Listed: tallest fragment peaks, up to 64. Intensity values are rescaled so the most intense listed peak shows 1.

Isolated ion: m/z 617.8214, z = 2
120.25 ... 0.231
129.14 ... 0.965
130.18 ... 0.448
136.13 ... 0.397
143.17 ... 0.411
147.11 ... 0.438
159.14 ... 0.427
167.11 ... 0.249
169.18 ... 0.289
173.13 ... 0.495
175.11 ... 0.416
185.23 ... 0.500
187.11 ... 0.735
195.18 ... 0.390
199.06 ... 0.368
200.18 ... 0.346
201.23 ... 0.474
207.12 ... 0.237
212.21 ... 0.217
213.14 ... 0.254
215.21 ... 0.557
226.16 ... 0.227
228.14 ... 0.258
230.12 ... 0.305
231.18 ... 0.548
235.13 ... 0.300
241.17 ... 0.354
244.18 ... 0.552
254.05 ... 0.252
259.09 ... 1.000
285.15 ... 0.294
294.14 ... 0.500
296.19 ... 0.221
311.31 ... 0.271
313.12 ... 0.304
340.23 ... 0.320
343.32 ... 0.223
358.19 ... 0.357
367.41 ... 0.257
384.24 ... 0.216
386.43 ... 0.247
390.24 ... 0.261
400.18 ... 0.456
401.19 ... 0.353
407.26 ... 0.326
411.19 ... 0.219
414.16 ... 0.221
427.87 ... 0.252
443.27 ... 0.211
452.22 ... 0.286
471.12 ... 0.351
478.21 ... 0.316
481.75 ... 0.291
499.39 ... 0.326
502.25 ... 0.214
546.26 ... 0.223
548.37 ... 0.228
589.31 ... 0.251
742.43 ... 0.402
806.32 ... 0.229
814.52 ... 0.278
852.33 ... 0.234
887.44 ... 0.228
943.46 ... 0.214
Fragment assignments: 147.11 [y1], 294.14 [y2], 407.26 [y3], 478.21 [y4], 806.32 [y7], 259.09 [b2], 358.19 [b3], 129.14 [y1-H2O], 390.24 [y3-NH3], 589.31 [y5-NH3], 241.17 [b2-H2O], 340.23 [b3-H2O], 411.19 [b4-H2O], 231.18 [a2]
Sequences that fit:
1) EEVASLQAIM(+15.99)K (secure, 99%)
Formula: C52H91N13O19S
Monoisotopic mass: 1233.6275 Da
Error: +0.6 ppm
Share of listed intensity explained: 27%
Bond coverage: 7 of 10
From protein: Rab GTPase-binding effector protein 1 (Rabep1, O35551)
Precursor neutral mass: 1233.628 Da
Order not fixed by the main ion series: S5-Q7

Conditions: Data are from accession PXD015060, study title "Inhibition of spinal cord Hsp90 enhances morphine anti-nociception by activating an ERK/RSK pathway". Source organism: Mus musculus. Sample conditions: material: spinal cord lysate; extract: SDS-PAGE gel slice, in-gel trypsin digest. Acquired on Orbitrap Fusion Lumos. The fragment scans are low resolution (about ±0.5 m/z).